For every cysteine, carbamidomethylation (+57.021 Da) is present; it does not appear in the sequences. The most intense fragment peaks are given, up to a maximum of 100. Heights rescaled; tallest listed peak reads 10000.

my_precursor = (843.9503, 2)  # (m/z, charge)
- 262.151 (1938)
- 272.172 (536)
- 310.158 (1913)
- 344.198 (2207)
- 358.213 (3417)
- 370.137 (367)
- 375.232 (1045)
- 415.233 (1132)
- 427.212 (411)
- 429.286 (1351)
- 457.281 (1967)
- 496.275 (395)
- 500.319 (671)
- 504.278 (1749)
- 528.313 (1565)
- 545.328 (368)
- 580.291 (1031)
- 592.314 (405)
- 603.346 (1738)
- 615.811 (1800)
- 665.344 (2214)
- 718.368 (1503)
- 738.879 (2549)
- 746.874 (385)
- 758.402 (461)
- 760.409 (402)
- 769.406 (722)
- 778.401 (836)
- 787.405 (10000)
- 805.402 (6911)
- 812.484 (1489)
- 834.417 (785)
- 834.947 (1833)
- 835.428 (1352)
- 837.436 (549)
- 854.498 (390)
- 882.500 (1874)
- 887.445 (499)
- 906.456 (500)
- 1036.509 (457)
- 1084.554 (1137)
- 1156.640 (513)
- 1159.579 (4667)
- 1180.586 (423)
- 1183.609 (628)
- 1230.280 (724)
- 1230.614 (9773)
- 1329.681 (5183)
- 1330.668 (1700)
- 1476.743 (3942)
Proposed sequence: LPFVAK(bio)SDVELSR
Confidence: very likely, 90%
Mods: biotinylation on K6
Bonds covered: 11 of 12
Protein match: arsenite-transporting ATPase (BHS09_21185, A0AAE6G1Z1)
Position in protein: 328-340
Measured neutral mass: 1685.886 Da
Residues the ladder does not order: S12-R13
Identified fragments: 262.151 = y2 +SR | 375.232 = y3 +L | 504.278 = y4 +E | 603.346 = y5 +V | 718.368 = y6 +D | 805.402 = y7 +S | 1159.579 = y8 +K(bio) | 580.291 = y8++ | 1230.614 = y9 +A | 615.811 = y9++ | 1329.681 = y10 +V | 665.344 = y10++ | 1476.743 = y11 +F | 738.879 = y11++ | 787.405 = y12++ +P | 358.213 = b3 +LPF | 457.281 = b4 +V | 528.313 = b5 +A | 1084.554 = b8 +K(bio)SD | 1183.609 = b9 +V | 592.314 = b9++ | 778.401 = y12-H2O++ | 429.286 = a4 | 500.319 = a5 | 834.947 = prec-H2O++ | 835.428 = prec-NH3++ | 344.198 = int. PFV | 415.233 = int. PFVA | 769.406 = int. PFVAK(bio)

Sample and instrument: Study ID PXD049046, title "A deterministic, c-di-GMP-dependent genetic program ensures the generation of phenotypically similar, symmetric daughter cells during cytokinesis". The biological source of the sample is Myxococcus xanthus. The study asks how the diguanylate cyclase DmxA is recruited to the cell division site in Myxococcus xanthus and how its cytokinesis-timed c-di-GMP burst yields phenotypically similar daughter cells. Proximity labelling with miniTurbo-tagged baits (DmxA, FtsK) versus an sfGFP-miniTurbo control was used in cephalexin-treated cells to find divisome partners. Digestion was done with trypsin. Peptides were fragmented with HCD and the spectra were recorded on Orbitrap Exploris 480.